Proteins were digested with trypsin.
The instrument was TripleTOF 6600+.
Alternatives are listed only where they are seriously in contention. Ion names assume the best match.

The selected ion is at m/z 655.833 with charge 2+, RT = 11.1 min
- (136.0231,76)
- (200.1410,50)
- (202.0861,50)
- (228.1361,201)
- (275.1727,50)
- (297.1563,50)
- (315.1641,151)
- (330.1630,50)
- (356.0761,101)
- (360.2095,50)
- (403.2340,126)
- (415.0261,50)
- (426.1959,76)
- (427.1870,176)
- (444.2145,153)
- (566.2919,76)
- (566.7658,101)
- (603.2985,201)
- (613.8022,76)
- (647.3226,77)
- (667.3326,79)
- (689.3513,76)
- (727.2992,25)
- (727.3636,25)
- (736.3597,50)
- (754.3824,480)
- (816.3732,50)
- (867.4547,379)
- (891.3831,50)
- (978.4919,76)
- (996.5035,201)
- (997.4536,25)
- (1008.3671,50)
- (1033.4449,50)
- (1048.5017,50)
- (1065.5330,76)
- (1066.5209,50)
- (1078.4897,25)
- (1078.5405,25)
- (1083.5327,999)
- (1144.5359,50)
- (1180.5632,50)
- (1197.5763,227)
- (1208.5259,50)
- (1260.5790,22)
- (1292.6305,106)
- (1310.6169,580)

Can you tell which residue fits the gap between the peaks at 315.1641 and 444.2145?
The spacing of 129.0504 matches glutamate (E), whose residue mass is 129.0426.

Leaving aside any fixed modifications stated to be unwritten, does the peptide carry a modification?
No reportable modification.

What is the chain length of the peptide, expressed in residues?
Number of residues: 11.

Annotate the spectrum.
y(2) = 275.1727; y(3) = 403.2340; y(4) = 566.2919; y(5) = 667.3326; y(6) = 754.3824; y(7) = 867.4547; y(8) = 996.5035; y(9) = 1083.5327; y(10) = 1197.5763; b(2) = 228.1361; b(3) = 315.1641; b(4) = 444.2145; y(6)-H2O = 736.3597; y(8)-H2O = 978.4919; y(9)-H2O = 1065.5330; y(9)-NH3 = 1066.5209; y(10)-NH3 = 1180.5632; b(3)-H2O = 297.1563; b(4)-H2O = 426.1959; b(4)-NH3 = 427.1870; b(7)-H2O = 727.3636; a(2) = 200.1410; precursor-NH3^2+ = 647.3226

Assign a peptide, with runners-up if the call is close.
{"INSELSTYQQK": 0.99}

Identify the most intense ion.
At m/z 1083.5327: y(9), corresponding to the last 9 residues (SELSTYQQK), charge 1+.

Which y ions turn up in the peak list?
y2, y3, y4, y5, y6, y7, y8, y9 and y10.

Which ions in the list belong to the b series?
b2, b3 and b4.

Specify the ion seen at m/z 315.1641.
The annotation at m/z 315.1641 is b(3), which stands for the first 3 residues (INS), charge 1+.